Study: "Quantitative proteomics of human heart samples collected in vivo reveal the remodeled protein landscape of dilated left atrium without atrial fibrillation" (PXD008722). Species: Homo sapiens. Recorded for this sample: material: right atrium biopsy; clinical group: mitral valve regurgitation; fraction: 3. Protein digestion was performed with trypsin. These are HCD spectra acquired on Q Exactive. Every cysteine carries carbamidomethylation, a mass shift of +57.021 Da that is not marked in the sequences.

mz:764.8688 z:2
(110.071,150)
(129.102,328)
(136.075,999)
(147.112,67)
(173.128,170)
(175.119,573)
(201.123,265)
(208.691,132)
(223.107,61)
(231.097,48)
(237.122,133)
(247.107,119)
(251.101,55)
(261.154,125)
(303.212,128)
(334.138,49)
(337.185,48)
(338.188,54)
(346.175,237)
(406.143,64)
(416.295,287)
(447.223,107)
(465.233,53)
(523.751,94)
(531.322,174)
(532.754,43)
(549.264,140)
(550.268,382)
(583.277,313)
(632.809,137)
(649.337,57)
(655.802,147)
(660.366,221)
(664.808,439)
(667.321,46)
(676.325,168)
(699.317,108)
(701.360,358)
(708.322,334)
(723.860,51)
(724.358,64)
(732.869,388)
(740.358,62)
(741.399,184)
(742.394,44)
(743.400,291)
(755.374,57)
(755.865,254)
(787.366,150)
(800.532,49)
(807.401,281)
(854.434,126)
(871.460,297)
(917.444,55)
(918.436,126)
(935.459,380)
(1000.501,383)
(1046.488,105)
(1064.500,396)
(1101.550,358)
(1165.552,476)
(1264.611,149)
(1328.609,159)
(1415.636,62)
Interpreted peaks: 175.119 (y(1) +R), 303.212 (y(2) +K), 416.295 (y(3) +L), 531.322 (y(4) +D), 660.366 (y(5) +E), 807.401 (y(6) +M(+15.99)), 935.459 (y(7) +Q), 1064.500 (y(8) +Q(+0.98)), 532.754 (y(8)²⁺), 1165.552 (y(9) +T), 583.277 (y(9)²⁺), 1328.609 (y(10) +Y), 664.808 (y(10)²⁺), 1415.636 (y(11) +S), 708.322 (y(11)²⁺), 201.123 (b(2) +LS), 465.233 (b(4) +YT), 743.400 (y(6)-CH4SO), 871.460 (y(7)-CH4SO), 917.444 (y(7)-H2O), 918.436 (y(7)-NH3), 1000.501 (y(8)-CH4SO), 1046.488 (y(8)-H2O), 523.751 (y(8)-H2O²⁺), 1101.550 (y(9)-CH4SO), 1264.611 (y(10)-CH4SO), 632.809 (y(10)-CH4SO²⁺), 655.802 (y(10)-H2O²⁺), 676.325 (y(11)-CH4SO²⁺), 699.317 (y(11)-H2O²⁺), 346.175 (b(3)-H2O), 447.223 (b(4)-H2O), 173.128 (a(2)), 732.869 (parent-CH4SO²⁺), 755.865 (parent-H2O²⁺), 223.107 (SY-CO internal), 231.097 (TQ(+0.98) internal), 251.101 (SY internal), 136.075 (immonium Y)
Leading candidate: LSYTQ(+0.98)QM(+15.99)EDLKR
Certainty: very strong
Lower-ranked matches: -
PTMs: deamidation on Q5 and oxidation on M7 | Chemical formula: C64H105N17O24S | Precursor error: -0.6 ppm | Protein match: Myosin-6 (MYH6, P13533) | Position in protein: 1308-1319